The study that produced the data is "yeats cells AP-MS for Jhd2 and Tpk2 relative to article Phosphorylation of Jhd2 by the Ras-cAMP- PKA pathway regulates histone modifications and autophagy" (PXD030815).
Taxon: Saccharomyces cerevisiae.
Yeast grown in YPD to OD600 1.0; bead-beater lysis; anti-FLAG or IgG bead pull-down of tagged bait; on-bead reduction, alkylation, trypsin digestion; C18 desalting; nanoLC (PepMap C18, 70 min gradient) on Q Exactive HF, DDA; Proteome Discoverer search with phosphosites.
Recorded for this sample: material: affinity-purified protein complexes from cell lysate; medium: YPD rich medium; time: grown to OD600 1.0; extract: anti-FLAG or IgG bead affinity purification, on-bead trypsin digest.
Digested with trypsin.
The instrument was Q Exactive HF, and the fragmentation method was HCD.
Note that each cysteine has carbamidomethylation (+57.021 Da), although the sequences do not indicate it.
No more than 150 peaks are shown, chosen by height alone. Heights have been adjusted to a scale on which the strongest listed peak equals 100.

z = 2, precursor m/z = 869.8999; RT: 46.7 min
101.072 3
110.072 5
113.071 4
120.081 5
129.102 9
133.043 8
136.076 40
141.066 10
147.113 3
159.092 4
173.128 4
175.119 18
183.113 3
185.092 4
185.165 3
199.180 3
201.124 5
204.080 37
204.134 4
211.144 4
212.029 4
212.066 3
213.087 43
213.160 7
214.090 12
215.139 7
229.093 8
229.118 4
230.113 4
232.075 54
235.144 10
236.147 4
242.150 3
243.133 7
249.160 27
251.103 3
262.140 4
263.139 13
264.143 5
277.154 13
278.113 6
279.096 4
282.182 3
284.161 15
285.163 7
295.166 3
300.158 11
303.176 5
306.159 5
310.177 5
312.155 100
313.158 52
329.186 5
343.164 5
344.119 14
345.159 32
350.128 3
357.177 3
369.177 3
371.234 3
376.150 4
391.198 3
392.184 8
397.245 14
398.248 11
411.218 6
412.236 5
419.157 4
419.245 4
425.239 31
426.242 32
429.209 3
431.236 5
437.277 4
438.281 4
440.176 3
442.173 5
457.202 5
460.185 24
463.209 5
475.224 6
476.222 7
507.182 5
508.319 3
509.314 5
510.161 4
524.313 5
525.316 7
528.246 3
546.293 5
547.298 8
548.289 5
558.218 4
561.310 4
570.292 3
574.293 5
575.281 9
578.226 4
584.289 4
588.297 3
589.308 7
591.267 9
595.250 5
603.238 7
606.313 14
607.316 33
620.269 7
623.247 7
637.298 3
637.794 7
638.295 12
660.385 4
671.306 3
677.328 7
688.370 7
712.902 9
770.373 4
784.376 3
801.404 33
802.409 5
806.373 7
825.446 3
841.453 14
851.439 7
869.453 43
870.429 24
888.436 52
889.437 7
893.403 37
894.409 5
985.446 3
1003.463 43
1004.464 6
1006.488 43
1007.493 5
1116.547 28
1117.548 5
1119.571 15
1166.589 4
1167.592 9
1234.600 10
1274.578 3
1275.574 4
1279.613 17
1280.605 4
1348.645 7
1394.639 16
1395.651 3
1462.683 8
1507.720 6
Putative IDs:
#1 CALDYLDSPLCQQR 0.99
Modifications: only the fixed ones; Formula: C72H115N21O25S2; Calculated mass: 1737.7814 Da; Cleavages seen: 11 of 13; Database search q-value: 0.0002; Organism: Saccharomyces cerevisiae; Precursor neutral mass: 1737.785 Da; Order not shown by the fragments: C1-A2, P9-L10
Assignments:
  101.072 imm. Q
  133.043 a1
  136.076 imm. Y
  175.119 y1
  204.080 a2
  232.075 b2
  300.158 int. ALD
  303.176 y2
  345.159 b3
  392.184 int. LDY
  431.236 y3
  442.173 b4-H2O
  460.185 b4
  591.267 y4
  595.250 a5
  623.247 b5
  784.376 y6-NH3
  801.404 y6
  802.409 y6 13C
  888.436 y7
  889.437 y7 13C
  985.446 y8-H2O
  1003.463 y8
  1004.464 y8 13C
  1116.547 y9
  1117.548 y9 13C
  1279.613 y10
  1280.605 y10 13C
  1394.639 y11
  1395.651 y11 13C
  1507.720 y12